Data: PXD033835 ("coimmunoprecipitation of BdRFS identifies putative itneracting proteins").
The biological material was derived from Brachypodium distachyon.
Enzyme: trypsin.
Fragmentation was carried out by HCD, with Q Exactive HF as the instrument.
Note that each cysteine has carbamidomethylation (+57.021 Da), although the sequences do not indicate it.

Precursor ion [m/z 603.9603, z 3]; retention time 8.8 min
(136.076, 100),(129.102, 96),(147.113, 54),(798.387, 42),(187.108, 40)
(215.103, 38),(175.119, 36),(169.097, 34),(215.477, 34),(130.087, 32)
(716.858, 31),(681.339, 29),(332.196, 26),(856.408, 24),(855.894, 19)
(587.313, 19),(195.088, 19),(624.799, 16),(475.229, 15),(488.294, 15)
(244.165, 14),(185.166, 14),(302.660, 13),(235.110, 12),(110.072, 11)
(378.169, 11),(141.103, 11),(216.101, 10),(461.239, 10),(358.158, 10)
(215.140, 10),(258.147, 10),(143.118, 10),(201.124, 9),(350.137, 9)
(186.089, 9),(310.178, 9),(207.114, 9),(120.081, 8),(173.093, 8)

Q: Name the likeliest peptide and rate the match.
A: VDYAISREETNAEGQK - near certain

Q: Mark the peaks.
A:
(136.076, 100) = immonium Y,(129.102, 96) = y1-18,(147.113, 54) = y1,(798.387, 42) = y14^2+,(187.108, 40) = a2
(215.103, 38) = b2,(175.119, 36) = ?,(169.097, 34) = ?,(215.477, 34) = ?,(130.087, 32) = y1-17
(716.858, 31) = y13^2+,(681.339, 29) = y12^2+,(332.196, 26) = y3,(856.408, 24) = ?,(855.894, 19) = y15^2+
(587.313, 19) = ?,(195.088, 19) = ?,(624.799, 16) = y11^2+,(475.229, 15) = ?,(488.294, 15) = ?
(244.165, 14) = ?,(185.166, 14) = ?,(302.660, 13) = ?,(235.110, 12) = internal-YA,(110.072, 11) = ?
(378.169, 11) = b3,(141.103, 11) = ?,(216.101, 10) = internal-TN,(461.239, 10) = y4,(358.158, 10) = ?
(215.140, 10) = ?,(258.147, 10) = y2-17,(143.118, 10) = ?,(201.124, 9) = internal-IS,(350.137, 9) = internal-DYA
(186.089, 9) = internal-NA,(310.178, 9) = ?,(207.114, 9) = internal-YA-28,(120.081, 8) = ?,(173.093, 8) = ?

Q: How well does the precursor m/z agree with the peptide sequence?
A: m/z (calc) = 603.9586; error = +2.8 ppm.

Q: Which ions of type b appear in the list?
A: b2 and b3.

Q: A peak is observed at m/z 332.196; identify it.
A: m/z 332.196 is y3: the last 3 residues (GQK), charge 1+.